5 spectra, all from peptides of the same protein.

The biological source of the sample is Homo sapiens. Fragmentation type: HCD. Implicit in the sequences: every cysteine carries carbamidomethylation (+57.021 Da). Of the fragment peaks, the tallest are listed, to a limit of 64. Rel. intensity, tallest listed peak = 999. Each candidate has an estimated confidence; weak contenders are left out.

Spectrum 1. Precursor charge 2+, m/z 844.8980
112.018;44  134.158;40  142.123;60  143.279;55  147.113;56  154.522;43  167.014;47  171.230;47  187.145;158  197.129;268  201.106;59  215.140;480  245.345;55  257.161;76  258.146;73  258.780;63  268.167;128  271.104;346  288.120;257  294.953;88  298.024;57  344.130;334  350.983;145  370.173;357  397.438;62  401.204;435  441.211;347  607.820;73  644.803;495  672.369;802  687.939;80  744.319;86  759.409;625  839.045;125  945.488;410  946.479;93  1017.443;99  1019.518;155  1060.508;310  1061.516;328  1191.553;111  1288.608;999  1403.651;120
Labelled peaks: y1 at 147.113, a2 at 187.145, b2-H2O at 197.129, b2 at 215.140, y2-H2O at 257.161, y2-NH3 at 258.146, b3-H2O at 268.167, internal-TAD at 288.120, internal-DPM at 344.130, b4 at 401.204, y11++ at 644.803, y6 at 672.369, b7 at 744.319, y7 at 759.409, y8 at 945.488, b9 at 1017.443, y9 at 1060.508, y9 iso1 at 1061.516, y10 at 1191.553, y11 at 1288.608, y12 at 1403.651
Likeliest peptide: ITADPMDWSPSNVQK
Reliability: 0.99

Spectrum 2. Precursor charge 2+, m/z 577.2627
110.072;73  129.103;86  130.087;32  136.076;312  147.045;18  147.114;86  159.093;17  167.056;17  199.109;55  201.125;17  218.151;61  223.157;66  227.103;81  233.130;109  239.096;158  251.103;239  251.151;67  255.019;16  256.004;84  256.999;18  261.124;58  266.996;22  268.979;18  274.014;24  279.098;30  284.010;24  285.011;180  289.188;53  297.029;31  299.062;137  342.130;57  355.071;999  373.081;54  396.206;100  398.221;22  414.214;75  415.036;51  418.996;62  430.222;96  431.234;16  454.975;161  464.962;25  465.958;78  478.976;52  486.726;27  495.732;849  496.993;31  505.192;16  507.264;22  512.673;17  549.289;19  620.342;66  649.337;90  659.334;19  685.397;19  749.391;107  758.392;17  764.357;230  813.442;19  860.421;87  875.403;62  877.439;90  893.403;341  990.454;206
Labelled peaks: y1-H2O at 129.103, y1-NH3 at 130.087, immonium Y at 136.076, y1 at 147.114, immonium W at 159.093, internal-PE-CO at 199.109, y2-NH3 at 201.125, y2 at 218.151, internal-PE at 227.103, a2 at 233.130, b2 at 261.124, y3 at 289.188, internal-PED at 342.130, y9-H2O++ at 486.726, y9++ at 495.732, b4 at 505.192, y6 at 649.337, y7 at 764.357, y8 at 893.403, y9 at 990.454
Likeliest peptide: YPEDSSWAAK
Reliability: 0.99

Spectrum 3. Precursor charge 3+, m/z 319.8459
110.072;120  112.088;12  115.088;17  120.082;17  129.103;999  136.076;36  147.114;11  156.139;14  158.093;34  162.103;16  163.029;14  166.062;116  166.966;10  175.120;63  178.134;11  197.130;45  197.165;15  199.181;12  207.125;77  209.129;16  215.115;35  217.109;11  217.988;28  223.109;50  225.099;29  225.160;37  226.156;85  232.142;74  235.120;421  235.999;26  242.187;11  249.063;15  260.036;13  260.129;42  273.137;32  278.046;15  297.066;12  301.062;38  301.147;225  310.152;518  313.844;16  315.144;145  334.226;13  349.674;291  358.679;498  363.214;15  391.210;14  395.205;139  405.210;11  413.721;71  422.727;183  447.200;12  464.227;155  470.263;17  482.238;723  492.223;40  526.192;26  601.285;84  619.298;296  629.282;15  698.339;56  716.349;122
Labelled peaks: immonium H at 110.072, immonium R-NH3 at 112.088, immonium Y at 136.076, y1-NH3 at 158.093, y1 at 175.120, internal-PH-CO at 207.125, y2-NH3 at 215.115, internal-HS at 225.099, b2-NH3 at 225.160, internal-KP at 226.156, y2 at 232.142, internal-PH at 235.120, b2 at 242.187, y5-H2O++ at 301.147, y5++ at 310.152, prec-H2O+++ at 313.844, y6-H2O++ at 349.674, y6++ at 358.679, internal-KPH at 363.214, y3 at 395.205, y7-H2O++ at 413.721, y7++ at 422.727, y4-H2O at 464.227, y4 at 482.238, y5-H2O at 601.285, y5 at 619.298, y6-H2O at 698.339, y6 at 716.349
Likeliest peptide: LKPHSYGR
Reliability: 0.99

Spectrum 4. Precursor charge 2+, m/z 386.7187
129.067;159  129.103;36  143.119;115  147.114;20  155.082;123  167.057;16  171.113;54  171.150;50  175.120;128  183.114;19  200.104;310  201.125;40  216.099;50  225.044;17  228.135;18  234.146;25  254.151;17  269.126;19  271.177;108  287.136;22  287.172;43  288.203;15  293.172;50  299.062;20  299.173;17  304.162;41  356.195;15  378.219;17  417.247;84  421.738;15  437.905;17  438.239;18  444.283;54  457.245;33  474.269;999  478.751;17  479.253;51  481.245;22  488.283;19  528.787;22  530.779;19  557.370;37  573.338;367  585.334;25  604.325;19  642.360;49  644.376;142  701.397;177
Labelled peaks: b2 at 129.067, internal-AV-CO at 143.119, internal-AV at 171.113, y1 at 175.120, b3 at 200.104, internal-GAV at 228.135, a4 at 271.177, y2-NH3 at 287.136, y5++ at 287.172, b4 at 299.173, y2 at 304.162, b5 at 356.195, y3 at 417.247, y4-NH3 at 457.245, y4 at 474.269, y5 at 573.338, y6 at 644.376, y7 at 701.397
Likeliest peptide: AGAVGLER
Reliability: 0.99

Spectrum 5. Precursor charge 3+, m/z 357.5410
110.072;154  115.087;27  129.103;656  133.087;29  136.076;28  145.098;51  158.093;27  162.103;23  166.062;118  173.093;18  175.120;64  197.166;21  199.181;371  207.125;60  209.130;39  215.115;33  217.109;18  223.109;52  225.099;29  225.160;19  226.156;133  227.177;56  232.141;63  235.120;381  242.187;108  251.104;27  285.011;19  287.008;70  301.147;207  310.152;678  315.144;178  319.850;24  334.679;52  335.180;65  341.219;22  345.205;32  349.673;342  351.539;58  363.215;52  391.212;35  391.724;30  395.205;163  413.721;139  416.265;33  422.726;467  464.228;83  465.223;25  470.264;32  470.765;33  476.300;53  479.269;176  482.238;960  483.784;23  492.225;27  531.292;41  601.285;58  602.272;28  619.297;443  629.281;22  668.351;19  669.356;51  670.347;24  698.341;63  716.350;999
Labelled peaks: immonium H at 110.072, immonium Y at 136.076, y1-NH3 at 158.093, y1 at 175.120, a2 at 199.181, internal-PH-CO at 207.125, y2-NH3 at 215.115, internal-SY-CO at 223.109, internal-HS at 225.099, internal-KP at 226.156, b2 at 227.177, y2 at 232.141, internal-PH at 235.120, internal-LK at 242.187, internal-SY at 251.104, y5-H2O++ at 301.147, y5++ at 310.152, y8+++ at 319.850, y6-H2O++ at 349.673, prec-H2O+++ at 351.539, internal-KPH at 363.215, y3 at 395.205, y7-H2O++ at 413.721, y7++ at 422.726, y4-H2O at 464.228, y8-H2O++ at 470.264, y8-H2O++ iso1 at 470.765, internal-LKPH at 476.300, y8++ at 479.269, y4 at 482.238, y5-H2O at 601.285, y5-NH3 at 602.272, y5 at 619.297, y6-H2O at 698.341, y6 at 716.350
Likeliest peptide: LLKPHSYGR
Reliability: 0.99

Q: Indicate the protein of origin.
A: SAM pointed domain-containing Ets transcription factor (SPDEF, O95238).

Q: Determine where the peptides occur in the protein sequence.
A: AGAVGLER (33-40), YPEDSSWAAK (67-76), ITADPMDWSPSNVQK (143-157), LLKPHSYGR (259-267), LKPHSYGR (260-267).

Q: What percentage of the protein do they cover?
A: Sequence coverage: 42/335 residues, 13%.